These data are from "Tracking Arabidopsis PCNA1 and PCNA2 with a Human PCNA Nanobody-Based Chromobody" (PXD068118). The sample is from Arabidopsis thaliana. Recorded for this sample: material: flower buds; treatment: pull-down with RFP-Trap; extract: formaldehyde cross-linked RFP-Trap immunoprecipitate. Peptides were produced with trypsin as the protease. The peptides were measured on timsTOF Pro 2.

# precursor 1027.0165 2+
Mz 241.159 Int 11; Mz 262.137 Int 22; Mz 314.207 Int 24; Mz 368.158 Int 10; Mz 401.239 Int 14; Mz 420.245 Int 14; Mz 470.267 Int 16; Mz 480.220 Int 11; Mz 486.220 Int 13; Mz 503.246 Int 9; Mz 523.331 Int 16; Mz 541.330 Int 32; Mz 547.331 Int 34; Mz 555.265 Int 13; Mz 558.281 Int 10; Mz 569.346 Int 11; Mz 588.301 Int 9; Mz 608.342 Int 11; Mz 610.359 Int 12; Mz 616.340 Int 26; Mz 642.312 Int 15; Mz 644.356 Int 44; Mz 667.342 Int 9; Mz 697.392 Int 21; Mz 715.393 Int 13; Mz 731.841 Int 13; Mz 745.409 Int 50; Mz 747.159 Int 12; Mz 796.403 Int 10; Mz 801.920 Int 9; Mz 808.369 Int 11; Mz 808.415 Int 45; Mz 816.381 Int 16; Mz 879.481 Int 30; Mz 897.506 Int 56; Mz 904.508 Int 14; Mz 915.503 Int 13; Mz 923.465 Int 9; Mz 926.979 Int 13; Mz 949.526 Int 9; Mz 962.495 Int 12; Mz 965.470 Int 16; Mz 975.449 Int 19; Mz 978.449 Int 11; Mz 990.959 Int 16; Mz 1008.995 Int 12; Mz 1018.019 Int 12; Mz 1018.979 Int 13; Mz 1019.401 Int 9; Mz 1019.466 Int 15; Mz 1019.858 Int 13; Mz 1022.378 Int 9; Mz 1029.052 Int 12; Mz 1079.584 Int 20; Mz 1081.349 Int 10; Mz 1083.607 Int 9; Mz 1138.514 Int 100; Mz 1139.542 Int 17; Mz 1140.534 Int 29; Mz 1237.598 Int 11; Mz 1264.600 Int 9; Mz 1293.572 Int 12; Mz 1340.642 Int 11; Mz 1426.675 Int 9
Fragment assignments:
y2 +DK	262.137
y6	644.356
y7 +T	745.409
y9 +N[+0.9840]D	975.449
y10 +Y	1138.514
y11 +V	1237.598
y17^2+	926.979
b3 +VTI	314.207
b5 +VQ	541.330
b7 +SS	715.393
b9 +TV	915.503
b5-H2O	523.331
b6-H2O	610.359
b7-H2O	697.392
b9-H2O	897.506
precursor-H2O^2+	1018.019
Peptide matches:
1. VTIVQSSTVYN[+0.9840]DTPATIDK (weak)
2. VTIVQSSTVYN[+0.9840]DTPATLDK (very weak)
Precursor neutral mass: 2052.018 Da